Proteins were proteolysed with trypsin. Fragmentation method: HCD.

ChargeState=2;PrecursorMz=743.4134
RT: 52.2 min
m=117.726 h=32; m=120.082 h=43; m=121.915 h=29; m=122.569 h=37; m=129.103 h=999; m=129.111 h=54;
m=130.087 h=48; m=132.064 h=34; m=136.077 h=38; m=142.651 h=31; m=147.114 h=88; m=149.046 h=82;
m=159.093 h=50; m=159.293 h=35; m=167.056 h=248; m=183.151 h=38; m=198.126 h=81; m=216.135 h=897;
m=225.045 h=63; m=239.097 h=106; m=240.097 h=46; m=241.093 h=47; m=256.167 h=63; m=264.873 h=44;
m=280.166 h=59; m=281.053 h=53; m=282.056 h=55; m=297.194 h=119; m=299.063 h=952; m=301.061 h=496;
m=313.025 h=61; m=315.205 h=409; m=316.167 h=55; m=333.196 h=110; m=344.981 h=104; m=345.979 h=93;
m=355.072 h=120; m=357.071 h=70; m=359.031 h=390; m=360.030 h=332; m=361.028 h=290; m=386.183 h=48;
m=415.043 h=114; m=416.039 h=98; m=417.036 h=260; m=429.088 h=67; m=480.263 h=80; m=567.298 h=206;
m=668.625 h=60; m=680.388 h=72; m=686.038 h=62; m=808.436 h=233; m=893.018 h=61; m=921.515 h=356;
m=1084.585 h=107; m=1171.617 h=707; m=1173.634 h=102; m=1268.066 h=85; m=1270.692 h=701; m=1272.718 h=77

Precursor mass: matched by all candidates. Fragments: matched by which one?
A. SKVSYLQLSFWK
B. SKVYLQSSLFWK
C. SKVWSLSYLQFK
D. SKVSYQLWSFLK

Answer: A

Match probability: 99%
Peak identities: F immonium = 120.08, y_1-H2O = 129.10, y_1-NH3 = 130.09, Y immonium = 136.08, y_1 = 147.11, W immonium = 159.09, b_2-H2O = 198.13, b_2 = 216.14, b_3-H2O = 297.19, b_3 = 315.21, y_2-NH3 = 316.17, y_2 = 333.20, y_3 = 480.26, y_4 = 567.30, y_5 = 680.39, y_6 = 808.44, y_7 = 921.52, y_8 = 1084.59, y_9 = 1171.62, y_10 = 1270.69